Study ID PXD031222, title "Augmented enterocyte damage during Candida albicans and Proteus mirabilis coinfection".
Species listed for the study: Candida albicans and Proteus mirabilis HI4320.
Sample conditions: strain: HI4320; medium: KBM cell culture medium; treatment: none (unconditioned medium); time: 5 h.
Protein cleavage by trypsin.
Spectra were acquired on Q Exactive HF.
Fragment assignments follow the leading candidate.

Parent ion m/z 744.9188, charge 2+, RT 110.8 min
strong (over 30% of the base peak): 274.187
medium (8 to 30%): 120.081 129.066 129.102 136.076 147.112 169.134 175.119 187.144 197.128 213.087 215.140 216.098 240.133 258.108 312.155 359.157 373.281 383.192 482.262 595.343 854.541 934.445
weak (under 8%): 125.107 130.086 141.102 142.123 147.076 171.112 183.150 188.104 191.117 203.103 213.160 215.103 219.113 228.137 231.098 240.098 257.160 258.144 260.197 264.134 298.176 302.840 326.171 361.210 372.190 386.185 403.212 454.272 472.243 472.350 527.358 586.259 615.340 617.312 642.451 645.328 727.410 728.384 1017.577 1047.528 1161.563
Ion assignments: y(1)-H2O (129.102); y(1)-NH3 (130.086); Imm-Y (136.076); y(1) (147.112); a(2) (187.144); b(2)-H2O (197.128); b(2) (215.140); y(2) (260.197); PDV internal (312.155); b(3)-H2O (326.171); TEQ internal (359.157); y(3) (373.281); PDVA internal (383.192); b(4) (472.243); y(4) (472.350); PDVAV internal (482.262); PDVAVI internal (595.343); y(6) (642.451); y(8) (854.541)
Leading candidate: ITEQYPDVAVIIK
Assignment confidence: high
PTMs: none; Formula: C69H113N15O21; Precursor error: -0.3 ppm; Explained intensity: 35%; Cleavages seen: 8 of 12; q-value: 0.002; Taxon: Proteus mirabilis